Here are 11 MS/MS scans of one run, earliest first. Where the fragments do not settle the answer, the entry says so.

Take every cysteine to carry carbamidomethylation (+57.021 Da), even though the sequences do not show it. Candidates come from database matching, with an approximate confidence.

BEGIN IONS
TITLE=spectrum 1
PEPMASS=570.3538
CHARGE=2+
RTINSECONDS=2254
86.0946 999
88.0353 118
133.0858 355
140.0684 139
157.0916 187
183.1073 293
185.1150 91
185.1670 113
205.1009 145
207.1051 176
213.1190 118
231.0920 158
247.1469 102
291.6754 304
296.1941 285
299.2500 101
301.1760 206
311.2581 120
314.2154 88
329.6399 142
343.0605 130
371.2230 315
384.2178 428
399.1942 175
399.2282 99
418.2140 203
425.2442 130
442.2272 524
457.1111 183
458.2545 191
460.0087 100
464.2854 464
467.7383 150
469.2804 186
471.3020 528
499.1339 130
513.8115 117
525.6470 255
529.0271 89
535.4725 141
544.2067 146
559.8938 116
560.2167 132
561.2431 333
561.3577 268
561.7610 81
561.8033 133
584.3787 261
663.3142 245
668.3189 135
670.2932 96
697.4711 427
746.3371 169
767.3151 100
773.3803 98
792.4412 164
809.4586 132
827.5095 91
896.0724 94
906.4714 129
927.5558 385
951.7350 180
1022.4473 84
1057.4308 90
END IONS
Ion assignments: 471.3020 -> y4, 584.3787 -> y5, 697.4711 -> y6, 927.5558 -> y8, 464.2854 -> y8^2, 513.8115 -> y9^2, 296.1941 -> b3-18, 425.2442 -> b4-18, 185.1670 -> a2, 561.3577 -> prec-18^2, 86.0946 -> Imm-L/I
Candidates, best first:
1. IVTEILPAKK[Formyl] | speculative

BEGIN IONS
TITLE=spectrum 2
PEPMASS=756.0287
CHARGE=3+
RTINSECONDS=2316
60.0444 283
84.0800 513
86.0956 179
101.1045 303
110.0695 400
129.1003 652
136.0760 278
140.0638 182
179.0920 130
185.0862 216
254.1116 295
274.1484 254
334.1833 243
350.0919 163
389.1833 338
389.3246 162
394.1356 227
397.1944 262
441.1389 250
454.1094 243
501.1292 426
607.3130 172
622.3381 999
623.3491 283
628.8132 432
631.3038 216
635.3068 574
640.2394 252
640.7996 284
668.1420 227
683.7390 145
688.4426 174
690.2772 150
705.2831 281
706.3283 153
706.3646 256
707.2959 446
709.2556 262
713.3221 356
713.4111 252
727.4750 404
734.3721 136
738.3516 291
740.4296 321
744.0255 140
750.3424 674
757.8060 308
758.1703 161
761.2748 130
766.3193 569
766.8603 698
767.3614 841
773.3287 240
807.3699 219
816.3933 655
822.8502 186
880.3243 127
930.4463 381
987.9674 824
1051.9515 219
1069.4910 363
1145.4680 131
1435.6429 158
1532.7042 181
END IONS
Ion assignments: nothing assigned
Candidates, best first: unidentified

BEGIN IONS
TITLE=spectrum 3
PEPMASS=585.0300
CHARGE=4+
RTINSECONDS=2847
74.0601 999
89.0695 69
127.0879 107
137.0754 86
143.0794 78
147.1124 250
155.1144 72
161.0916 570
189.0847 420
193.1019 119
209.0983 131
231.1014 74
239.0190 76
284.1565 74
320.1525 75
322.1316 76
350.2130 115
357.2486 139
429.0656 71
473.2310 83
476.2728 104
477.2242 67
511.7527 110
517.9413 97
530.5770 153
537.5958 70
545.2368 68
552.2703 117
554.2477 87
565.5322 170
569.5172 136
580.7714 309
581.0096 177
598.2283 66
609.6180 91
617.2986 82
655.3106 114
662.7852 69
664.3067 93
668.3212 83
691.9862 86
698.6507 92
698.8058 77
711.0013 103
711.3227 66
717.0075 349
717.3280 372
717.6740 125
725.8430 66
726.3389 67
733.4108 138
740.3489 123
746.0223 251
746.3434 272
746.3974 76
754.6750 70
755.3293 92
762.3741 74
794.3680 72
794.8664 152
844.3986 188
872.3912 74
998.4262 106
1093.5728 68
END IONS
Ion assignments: nothing assigned
Candidates, best first: no peptide assigned

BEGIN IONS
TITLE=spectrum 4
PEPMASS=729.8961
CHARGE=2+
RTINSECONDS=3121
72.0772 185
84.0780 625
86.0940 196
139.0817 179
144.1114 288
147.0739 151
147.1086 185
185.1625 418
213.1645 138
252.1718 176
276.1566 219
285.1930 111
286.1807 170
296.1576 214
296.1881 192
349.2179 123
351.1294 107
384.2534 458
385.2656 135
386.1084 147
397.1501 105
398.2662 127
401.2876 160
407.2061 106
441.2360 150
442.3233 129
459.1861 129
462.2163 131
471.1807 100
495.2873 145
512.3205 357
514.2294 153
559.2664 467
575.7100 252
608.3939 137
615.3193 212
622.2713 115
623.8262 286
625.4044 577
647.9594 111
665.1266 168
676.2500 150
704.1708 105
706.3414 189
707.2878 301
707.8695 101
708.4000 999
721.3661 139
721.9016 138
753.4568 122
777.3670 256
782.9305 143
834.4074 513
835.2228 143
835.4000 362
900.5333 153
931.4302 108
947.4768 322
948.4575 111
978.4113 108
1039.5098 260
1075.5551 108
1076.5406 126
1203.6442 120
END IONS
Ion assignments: 276.1566 -> y2, 462.2163 -> y4, 559.2664 -> y5, 706.3414 -> y6, 777.3670 -> y7, 834.4074 -> y8, 947.4768 -> y9, 1075.5551 -> y10, 623.8262 -> y11^2, 384.2534 -> b3, 512.3205 -> b4, 625.4044 -> b5, 753.4568 -> b7, 900.5333 -> b8, 615.3193 -> y11-17^2, 495.2873 -> b4-17, 185.1625 -> a2, 86.0940 -> Imm-L/I
Candidates, best first:
1. VLK[Carbamyl]QIGAFPDAEK | fair
2. [Carbamyl]-VLKQIGAFPDAEK | speculative

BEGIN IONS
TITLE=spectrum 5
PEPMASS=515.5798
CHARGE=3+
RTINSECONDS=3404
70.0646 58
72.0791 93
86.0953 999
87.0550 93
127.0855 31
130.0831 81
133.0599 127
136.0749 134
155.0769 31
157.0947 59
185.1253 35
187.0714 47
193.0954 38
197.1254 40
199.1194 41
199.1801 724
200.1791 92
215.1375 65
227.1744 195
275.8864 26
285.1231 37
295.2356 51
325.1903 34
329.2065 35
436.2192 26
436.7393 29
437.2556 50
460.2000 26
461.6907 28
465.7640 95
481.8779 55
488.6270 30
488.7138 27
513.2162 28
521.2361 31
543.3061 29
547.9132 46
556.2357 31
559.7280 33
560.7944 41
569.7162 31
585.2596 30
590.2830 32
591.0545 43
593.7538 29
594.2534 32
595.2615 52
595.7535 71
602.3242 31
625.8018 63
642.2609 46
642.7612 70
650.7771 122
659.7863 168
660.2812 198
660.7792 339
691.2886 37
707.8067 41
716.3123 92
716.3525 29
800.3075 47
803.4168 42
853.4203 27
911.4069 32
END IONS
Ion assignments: nothing assigned
Candidates, best first: unassigned

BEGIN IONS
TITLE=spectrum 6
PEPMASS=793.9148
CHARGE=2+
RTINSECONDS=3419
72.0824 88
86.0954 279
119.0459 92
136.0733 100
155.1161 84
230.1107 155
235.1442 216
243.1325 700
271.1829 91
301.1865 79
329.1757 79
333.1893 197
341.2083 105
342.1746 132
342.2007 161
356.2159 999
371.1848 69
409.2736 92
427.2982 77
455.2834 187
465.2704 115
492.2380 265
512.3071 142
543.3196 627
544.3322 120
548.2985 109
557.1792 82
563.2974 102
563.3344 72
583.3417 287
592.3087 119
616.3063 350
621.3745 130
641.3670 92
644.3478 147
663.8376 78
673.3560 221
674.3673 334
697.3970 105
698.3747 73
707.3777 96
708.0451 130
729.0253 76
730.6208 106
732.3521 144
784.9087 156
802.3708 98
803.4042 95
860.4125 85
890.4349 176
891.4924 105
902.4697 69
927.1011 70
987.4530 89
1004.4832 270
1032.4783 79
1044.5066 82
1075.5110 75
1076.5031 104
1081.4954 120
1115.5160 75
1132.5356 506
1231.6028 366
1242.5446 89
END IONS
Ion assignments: 333.1893 -> y3, 543.3196 -> y5, 890.4349 -> y8, 1004.4832 -> y9, 1075.5110 -> y10, 1132.5356 -> y11, 1231.6028 -> y12, 616.3063 -> y12^2, 243.1325 -> b2, 356.2159 -> b3, 455.2834 -> b4, 512.3071 -> b5, 583.3417 -> b6, 1044.5066 -> b10, 987.4530 -> y9-17, 1115.5160 -> y11-17, 663.8376 -> y13-18^2, 784.9087 -> prec-18^2, 342.1746 -> int. VGAN, 342.2007 -> int. EIV, 72.0824 -> Imm-V, 86.0954 -> Imm-L/I
Candidates, best first:
1. IEIVGANGE[Methyl]M[Oxidation]PISAR | good

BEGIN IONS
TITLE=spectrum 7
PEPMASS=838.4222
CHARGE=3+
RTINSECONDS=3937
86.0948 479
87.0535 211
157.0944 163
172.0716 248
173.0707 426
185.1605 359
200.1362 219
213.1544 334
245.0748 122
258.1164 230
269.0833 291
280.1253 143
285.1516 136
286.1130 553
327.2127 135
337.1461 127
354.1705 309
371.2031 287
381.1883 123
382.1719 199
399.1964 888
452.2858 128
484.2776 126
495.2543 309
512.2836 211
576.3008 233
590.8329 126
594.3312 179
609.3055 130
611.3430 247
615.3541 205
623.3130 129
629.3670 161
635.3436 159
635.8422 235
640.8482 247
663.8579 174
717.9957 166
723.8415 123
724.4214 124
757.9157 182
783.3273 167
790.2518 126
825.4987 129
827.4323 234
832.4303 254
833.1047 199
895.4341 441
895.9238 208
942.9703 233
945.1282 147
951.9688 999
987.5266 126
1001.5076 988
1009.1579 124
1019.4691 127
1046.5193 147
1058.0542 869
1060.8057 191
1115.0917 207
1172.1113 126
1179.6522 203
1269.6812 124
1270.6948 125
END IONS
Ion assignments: nothing assigned
Candidates, best first: no peptide assigned

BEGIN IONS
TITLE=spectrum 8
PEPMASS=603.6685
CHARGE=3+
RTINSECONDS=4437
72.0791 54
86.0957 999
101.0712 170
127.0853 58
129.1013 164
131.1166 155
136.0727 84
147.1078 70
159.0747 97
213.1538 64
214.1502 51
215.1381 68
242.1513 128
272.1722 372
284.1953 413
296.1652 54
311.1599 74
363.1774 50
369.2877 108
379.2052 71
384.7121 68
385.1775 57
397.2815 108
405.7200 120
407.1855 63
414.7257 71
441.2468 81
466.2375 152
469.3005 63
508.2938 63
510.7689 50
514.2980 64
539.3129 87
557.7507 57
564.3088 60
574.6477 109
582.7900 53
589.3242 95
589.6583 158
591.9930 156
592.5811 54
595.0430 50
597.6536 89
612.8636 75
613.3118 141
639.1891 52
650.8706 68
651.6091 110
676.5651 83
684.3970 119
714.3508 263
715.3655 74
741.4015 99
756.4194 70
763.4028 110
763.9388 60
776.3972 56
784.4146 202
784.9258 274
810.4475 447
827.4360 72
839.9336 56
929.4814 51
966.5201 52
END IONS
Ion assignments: 379.2052 -> y3, 466.2375 -> y4, 613.3118 -> y5, 714.3508 -> y6, 827.4360 -> y7, 784.4146 -> y13^2, 242.1513 -> b2, 441.2468 -> b7^2, 839.9336 -> y14-17^2, 539.3129 -> b9-18^2, 214.1502 -> a2, 597.6536 -> prec-18^3, 86.0957 -> Imm-L/I, 101.0712 -> Imm-Q
Candidates, best first:
1. LQGK[Carbamyl]KPWTLTFSFGR | tentative
2. LQGKK[Carbamyl]PWTLTFSFGR | speculative

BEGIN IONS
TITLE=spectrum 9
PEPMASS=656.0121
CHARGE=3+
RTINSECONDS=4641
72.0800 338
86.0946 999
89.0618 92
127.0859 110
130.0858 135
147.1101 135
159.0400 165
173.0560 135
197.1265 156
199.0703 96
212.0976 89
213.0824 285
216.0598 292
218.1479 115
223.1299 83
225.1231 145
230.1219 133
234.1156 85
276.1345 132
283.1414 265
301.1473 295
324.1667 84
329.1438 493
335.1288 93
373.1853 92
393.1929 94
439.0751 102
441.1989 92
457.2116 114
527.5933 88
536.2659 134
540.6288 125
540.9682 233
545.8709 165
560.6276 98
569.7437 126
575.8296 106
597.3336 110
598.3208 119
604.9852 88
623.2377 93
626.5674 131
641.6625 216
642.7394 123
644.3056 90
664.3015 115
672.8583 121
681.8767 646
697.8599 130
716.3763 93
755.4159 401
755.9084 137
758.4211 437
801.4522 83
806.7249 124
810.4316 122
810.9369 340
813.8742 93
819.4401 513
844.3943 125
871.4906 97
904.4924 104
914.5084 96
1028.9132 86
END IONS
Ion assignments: 147.1101 -> y1, 801.4522 -> y7, 575.8296 -> y10^2, 681.8767 -> y12^2, 755.4159 -> y13^2, 819.4401 -> y14^2, 904.4924 -> y16^2, 159.0400 -> b1, 216.0598 -> b2, 329.1438 -> b3, 457.2116 -> b4, 130.0858 -> y1-17, 810.4316 -> y14-18^2, 810.9369 -> y14-17^2, 301.1473 -> a3, 276.1345 -> int. QF, 373.1853 -> int. QFP, 72.0800 -> Imm-V, 86.0946 -> Imm-L/I
Candidates, best first:
1. [Carbamyl]-DGIQFPDVIHAFKPNPK | good

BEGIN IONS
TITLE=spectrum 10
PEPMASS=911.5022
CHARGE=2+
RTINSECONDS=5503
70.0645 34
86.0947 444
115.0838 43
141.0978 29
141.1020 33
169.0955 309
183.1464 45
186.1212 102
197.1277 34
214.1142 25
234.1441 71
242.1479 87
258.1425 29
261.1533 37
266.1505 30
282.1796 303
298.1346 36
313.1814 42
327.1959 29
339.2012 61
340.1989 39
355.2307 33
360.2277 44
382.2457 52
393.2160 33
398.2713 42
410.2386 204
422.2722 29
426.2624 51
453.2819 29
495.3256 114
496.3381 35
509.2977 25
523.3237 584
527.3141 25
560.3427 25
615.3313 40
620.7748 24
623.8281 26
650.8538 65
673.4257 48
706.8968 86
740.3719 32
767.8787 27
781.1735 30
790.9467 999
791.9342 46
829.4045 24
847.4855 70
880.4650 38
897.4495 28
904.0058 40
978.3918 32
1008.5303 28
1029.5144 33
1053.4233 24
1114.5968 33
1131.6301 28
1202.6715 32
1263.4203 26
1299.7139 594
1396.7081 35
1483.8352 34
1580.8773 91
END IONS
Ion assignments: 234.1441 -> y2, 880.4650 -> y8, 1008.5303 -> y9, 527.3141 -> b6, 767.8787 -> y15-17^2, 86.0947 -> Imm-L/I
Candidates, best first:
1. IGVGVTSQAQSIFDALSK via the M+1 peak | speculative
2. IGVGVTSQ[Deamidated]AQSIFDALSK | speculative

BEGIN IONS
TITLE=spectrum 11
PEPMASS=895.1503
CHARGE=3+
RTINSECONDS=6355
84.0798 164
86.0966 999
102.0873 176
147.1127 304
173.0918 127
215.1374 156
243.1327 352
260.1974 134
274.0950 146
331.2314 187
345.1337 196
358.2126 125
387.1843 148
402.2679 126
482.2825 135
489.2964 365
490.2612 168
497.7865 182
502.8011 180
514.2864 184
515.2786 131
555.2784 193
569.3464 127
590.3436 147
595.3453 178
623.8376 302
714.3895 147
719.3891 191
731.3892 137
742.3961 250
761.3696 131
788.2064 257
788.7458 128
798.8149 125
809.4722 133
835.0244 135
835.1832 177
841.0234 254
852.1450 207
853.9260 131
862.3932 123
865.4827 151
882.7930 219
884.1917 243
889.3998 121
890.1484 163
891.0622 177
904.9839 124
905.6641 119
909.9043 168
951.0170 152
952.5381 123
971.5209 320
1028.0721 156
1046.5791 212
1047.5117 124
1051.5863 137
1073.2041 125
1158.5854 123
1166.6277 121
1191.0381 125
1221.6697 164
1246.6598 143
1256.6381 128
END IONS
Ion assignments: 147.1127 -> y1, 260.1974 -> y2, 331.2314 -> y3, 402.2679 -> y4, 489.2964 -> y5, 590.3436 -> y6, 1046.5791 -> y10, 1246.6598 -> y12, 623.8376 -> y12^2, 971.5209 -> y19^2, 1028.0721 -> y20^2, 243.1327 -> b2, 742.3961 -> b7, 952.5381 -> b9, 1051.5863 -> b10, 515.2786 -> y10-17^2, 1158.5854 -> y11-17, 215.1374 -> a2, 387.1843 -> int. ESVA, 84.0798 -> Imm-K-17, 86.0966 -> Imm-L/I
Candidates, best first:
1. IESVAELPLVISDAAEGVEK[Carbamyl]TSAAIK | good

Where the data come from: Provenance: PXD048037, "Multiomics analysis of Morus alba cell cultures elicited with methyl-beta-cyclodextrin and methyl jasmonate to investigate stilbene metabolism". The sample under study is from Morus alba. Sample conditions: material: suspension culture cells; extract: total protein, phenol extraction, tryptic digest. Digestion was done with trypsin. Acquired on 6550 iFunnel Q-TOF LC/MS with CID.